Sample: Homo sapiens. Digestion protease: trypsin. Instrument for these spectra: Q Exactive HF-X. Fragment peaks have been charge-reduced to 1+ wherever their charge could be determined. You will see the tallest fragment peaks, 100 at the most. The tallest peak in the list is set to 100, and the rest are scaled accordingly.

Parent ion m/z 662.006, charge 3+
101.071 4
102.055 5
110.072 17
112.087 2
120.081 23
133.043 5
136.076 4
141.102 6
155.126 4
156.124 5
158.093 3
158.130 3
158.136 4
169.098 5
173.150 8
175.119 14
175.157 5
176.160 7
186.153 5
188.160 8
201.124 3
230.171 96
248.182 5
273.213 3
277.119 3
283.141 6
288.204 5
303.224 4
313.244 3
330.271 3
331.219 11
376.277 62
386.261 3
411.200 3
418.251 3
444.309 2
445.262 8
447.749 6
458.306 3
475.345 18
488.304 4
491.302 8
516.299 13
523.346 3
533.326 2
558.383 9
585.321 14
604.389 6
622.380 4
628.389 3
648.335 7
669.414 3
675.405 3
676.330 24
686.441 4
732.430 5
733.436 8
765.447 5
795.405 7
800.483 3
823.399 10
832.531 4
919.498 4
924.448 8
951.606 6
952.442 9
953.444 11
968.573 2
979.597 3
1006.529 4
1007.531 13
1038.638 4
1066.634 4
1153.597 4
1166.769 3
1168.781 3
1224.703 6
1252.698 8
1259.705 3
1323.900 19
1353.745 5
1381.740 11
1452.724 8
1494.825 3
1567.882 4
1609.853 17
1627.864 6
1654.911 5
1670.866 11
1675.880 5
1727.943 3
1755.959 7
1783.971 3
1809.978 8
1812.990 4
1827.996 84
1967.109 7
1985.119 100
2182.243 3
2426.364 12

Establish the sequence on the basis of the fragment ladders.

The precursor at m/z 662.006 with charge 3+ has a neutral mass of 1982.996 Da.

In the y series, reading runs from the C-terminus and begins at water plus a proton (19.018):
y1 376.277: +357.259 = K(+229.16)
y2 475.345: +99.068 = V
y3 622.380: +147.035 = M(+15.99)
Beyond the last y ion, up to the whole peptide (MH+): 1361.62 = a gap that this step does not resolve

b ladder, read from the N-terminal end, beginning with a proton (1.007):
b1 331.219: +330.212 = T with the terminal +229.16
b2 445.262: +114.043 = N
b3 516.299: +71.037 = A
b4 676.330: +160.031 = C(+57.02)
b5 823.399: +147.069 = F
b6 952.442: +129.043 = E

Across the two ladders, b 952.442 to the complement of y 622.380: 410.19 = a gap that this step does not resolve

So far the sequence reads (+229.16)-TNAC(+57.02)FE<gap 410.19>M(+15.99)VK(+229.16), with masses in place of the unread parts.

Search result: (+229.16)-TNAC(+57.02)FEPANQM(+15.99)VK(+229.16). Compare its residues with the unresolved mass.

PANQ accounts for the 410.19 gap (calc. 410.191).
Whole peptide: calculated 1982.996 Da, measured 1982.996.

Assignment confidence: 0.99
Peaks accounted for: [(376.277, "y1"), (475.345, "y2"), (622.380, "y3"), (331.219, "b1"), (445.262, "b2"), (516.299, "b3"), (676.330, "b4"), (823.399, "b5"), (952.442, "b6"), (558.383, "y3-CH4SO"), (686.441, "y4-CH4SO"), (732.430, "y4-H2O"), (800.483, "y5-CH4SO"), (968.573, "y7-CH4SO"), (303.224, "a1"), (488.304, "a3"), (648.335, "a4"), (795.405, "a5"), (924.448, "a6"), (101.071, "immonium Q"), (102.055, "immonium E"), (120.081, "immonium F"), (133.043, "immonium C(cam)"), (230.171, "cleaved tag")]